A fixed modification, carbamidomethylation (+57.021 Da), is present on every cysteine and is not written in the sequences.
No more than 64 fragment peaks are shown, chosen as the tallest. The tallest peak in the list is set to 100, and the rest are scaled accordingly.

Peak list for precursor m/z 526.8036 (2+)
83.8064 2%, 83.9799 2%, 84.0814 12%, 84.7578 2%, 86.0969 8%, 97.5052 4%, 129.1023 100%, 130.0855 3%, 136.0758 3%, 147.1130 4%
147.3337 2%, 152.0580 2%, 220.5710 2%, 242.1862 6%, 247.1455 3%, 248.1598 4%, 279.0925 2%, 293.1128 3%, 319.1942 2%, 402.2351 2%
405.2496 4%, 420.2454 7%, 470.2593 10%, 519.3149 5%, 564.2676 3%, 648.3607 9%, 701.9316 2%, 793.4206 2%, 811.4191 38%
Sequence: LKYEVTATK
Posterior probability: 99%
Modifications: none
Elemental formula: C48H81N11O15
Intensity explained: 89%
Taxon: Trypanosoma cruzi
Observed mass: 1051.593 Da
Assigned peaks: 147.11 (y(1) +K), 248.16 (y(2) +T), 319.19 (y(3) +A), 420.25 (y(4) +T), 519.31 (y(5) +V), 648.36 (y(6) +E), 811.42 (y(7) +Y), 470.26 (y(8)(2+) +K), 242.19 (b(2) +LK), 405.25 (b(3) +Y), 129.10 (y(1)-H2O), 130.09 (y(1)-NH3), 402.24 (y(4)-H2O), 293.11 (int. YE), 84.08 (K-NH3 immonium), 86.10 (L/I immonium), 136.08 (Y immonium)

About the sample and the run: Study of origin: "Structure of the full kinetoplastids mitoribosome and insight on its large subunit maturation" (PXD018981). The study's record names Leishmania tarentolae and Trypanosoma cruzi cruzi. Cryo-EM study of mitoribosomes purified from the kinetoplastid parasites Leishmania tarentolae and Trypanosoma cruzi. Proteomics of the purified mitoribosome samples identifies their protein composition. The two species are analysed separately, without a treatment comparison. Protein cleavage by trypsin. Source instrument: Q Exactive.